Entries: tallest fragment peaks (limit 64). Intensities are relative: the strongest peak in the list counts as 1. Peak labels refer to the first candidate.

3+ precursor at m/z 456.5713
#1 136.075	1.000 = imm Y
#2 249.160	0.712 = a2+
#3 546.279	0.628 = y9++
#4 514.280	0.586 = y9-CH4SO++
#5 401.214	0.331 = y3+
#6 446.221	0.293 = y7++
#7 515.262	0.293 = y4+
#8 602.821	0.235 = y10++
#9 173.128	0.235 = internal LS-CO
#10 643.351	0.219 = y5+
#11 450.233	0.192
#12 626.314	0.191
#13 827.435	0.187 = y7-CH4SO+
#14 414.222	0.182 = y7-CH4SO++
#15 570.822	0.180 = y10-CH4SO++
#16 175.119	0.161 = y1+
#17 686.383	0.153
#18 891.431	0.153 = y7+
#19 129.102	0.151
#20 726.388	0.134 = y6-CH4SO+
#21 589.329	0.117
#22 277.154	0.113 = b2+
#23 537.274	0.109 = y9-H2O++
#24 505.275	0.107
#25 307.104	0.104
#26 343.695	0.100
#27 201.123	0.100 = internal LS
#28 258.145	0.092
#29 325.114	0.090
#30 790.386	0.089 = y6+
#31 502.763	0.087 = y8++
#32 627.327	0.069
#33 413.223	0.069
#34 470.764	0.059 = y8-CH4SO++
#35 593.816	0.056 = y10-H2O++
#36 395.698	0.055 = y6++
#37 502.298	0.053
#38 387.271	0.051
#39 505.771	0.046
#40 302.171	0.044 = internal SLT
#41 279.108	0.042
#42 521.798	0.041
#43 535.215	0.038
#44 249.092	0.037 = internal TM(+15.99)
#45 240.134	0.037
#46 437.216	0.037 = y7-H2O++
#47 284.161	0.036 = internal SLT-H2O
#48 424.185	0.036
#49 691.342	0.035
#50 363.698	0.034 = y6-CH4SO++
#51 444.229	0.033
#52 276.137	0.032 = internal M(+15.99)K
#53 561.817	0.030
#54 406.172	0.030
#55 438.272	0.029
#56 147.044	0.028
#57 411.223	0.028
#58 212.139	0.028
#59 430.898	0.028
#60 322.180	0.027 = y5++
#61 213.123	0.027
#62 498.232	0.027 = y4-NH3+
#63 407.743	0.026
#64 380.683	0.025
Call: YLSLTM(+15.99)KNPER
Confidence: 99%
Next best: -
Modified residues: oxidation on M6
Chemical formula: C59H98N16O19S
Calculated mass: 1366.6915 Da
Mass error: +0.4 ppm
Bonds covered: 9 of 10
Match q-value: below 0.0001
Species: Enterocloster citroniae
Observed mass: 1366.692 Da
Residues the ladder does not order: P9-E10

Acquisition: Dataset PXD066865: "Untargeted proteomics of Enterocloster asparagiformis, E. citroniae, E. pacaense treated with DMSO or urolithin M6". Proteins were digested with trypsin. Acquisition instrument: Orbitrap Fusion.